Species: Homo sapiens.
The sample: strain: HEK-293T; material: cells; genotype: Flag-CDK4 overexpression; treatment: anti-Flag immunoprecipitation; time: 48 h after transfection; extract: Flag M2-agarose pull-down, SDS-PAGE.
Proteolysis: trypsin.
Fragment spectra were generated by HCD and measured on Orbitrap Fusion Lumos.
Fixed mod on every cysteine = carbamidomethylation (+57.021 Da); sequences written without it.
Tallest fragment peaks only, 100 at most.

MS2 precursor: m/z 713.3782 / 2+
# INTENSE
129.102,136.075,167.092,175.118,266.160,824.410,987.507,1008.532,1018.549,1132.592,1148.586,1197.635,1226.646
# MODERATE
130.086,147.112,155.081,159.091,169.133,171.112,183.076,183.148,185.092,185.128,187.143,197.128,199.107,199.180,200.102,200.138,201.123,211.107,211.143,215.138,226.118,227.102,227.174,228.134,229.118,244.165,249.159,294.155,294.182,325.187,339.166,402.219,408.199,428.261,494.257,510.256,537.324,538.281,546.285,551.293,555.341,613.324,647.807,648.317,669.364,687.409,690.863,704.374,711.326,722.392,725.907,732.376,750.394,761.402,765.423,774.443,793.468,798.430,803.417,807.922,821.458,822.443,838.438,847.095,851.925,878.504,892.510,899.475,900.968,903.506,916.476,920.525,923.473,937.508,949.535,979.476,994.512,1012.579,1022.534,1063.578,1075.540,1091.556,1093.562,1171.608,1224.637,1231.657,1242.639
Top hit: AQYNALTLTFQR
Confidence in the match: 0.99
Explained intensity: 15%
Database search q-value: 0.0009
Source protein: Syntaxin-11 (STX11, O75558)
Location: 130-141
Peak annotations:
ion	m/z
Y immonium	136.075
y1	175.118
b2-17	183.076
b2	200.102
y4	551.293
parent-18^2	704.374
y6	765.423
y7	878.504
y8	949.535
y9	1063.578
y10	1226.646